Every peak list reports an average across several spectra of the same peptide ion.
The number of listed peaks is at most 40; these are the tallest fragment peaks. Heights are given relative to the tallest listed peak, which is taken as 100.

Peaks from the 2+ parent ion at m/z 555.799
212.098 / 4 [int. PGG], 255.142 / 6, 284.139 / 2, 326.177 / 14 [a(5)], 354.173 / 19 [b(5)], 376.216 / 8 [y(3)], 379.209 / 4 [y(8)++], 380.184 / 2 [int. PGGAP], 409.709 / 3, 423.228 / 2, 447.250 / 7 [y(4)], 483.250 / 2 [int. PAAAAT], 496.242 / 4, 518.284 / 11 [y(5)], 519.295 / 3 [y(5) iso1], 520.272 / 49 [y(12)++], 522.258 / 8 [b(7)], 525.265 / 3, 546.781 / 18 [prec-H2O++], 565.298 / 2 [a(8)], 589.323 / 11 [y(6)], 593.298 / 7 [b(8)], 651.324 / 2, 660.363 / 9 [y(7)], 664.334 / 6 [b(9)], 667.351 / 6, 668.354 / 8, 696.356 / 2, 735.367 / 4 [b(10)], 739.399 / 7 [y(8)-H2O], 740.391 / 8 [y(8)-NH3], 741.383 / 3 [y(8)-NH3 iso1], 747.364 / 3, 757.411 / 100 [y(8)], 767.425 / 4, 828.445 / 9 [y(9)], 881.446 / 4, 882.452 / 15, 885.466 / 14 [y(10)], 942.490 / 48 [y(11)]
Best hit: APGGAPAAAATQK
Conf.: 99%
Other contenders: nothing close
Chemical formula: C47H79N15O16; Matched intensity: 85%; Cleavages seen: 10 of 12; Order not shown by the fragments: T11-K13

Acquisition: The biological source of the sample is Zea mays. The technique used to fragment the peptides was CID.